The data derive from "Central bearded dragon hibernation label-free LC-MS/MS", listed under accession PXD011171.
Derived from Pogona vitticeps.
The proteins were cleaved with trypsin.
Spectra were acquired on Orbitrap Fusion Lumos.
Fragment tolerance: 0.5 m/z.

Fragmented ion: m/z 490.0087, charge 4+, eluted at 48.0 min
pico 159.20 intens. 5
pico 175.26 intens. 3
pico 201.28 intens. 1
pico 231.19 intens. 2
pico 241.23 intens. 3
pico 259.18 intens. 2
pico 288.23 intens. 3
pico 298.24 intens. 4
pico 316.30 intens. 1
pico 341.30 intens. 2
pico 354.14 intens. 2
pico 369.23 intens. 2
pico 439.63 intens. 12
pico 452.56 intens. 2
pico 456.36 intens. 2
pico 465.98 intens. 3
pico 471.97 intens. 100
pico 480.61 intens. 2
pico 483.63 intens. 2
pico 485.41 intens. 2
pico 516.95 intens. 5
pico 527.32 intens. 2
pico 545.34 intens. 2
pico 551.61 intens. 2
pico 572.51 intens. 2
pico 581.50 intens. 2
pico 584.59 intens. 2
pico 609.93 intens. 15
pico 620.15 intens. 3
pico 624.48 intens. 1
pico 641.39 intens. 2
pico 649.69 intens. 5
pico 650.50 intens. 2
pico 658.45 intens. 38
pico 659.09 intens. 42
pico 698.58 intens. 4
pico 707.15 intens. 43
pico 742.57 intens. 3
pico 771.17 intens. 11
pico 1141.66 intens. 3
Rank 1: SAEEGAPPGEERLFALKR
Conf.: 0.99
Other candidates: n/a
Modifications: none | Chemical formula: C85H137N25O28 | Mass error: -0.4 ppm | Intensity explained: 72% | From protein: cGMP-dependent protein kinase (LOC110087006, A0A6J0V0B3) | Protein's organism: Pogona vitticeps | Neutral mass: 1956.006 Da | Order not shown by the fragments: S1-A2, G9-E10, E11-K17
Peak labels: y1 +R at 175.26, y8^2 at 516.95, y10^2 +GE at 609.93, y11^2 +P at 658.45, y11^3 at 439.63, y12^2 +P at 707.15, y12^3 at 471.97, y13^2 +A at 742.57, y14^2 +G at 771.17, b2 +SA at 159.20, b3 +E at 288.23, b6 +EGA at 545.34, y11-H2O^2 at 649.69, b6-H2O at 527.32